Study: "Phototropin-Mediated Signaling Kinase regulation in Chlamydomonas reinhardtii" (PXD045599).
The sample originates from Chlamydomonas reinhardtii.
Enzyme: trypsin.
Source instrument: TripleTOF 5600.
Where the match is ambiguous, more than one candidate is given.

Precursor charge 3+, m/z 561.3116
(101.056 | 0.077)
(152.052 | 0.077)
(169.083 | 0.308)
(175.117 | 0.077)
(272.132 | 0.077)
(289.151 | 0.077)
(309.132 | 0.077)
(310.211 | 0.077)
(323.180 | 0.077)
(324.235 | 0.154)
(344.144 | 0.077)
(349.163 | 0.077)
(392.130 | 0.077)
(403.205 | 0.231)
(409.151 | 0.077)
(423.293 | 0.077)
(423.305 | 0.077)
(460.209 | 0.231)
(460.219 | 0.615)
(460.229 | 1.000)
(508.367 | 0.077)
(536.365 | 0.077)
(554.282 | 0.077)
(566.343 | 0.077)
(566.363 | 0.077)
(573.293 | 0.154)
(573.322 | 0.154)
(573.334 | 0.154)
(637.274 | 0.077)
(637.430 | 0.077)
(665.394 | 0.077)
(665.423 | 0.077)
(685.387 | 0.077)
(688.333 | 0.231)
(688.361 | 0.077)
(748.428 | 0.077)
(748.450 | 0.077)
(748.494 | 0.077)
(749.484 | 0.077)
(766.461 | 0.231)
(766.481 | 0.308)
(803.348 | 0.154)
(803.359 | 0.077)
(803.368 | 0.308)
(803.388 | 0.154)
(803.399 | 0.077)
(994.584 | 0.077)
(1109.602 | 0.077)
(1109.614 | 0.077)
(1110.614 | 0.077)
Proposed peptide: VPILLETIDDLGNNR, very high, 99%
Molecular formula: C73H124N20O25
Precursor error: +4.9 ppm
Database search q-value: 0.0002
From protein: Uncharacterized protein (CHLRE_07g321400v5, A0A2K3DJ22)
Organism: Chlamydomonas reinhardtii
Order not fixed by the main ion series: V1-I3, L5-E6
Fragment annotation: y(1) 175.117, y(3) 403.205, y(4) 460.229, y(6) 688.333, y(7) 803.368, b(3) 310.211, b(4) 423.293, b(6) 665.423, b(7) 766.461, b(9) 994.584, b(10) 1109.614, y(2)-NH3 272.132, b(7)-H2O 748.450, a(6) 637.430, internal IDD 344.144, b(10) M+1 1110.614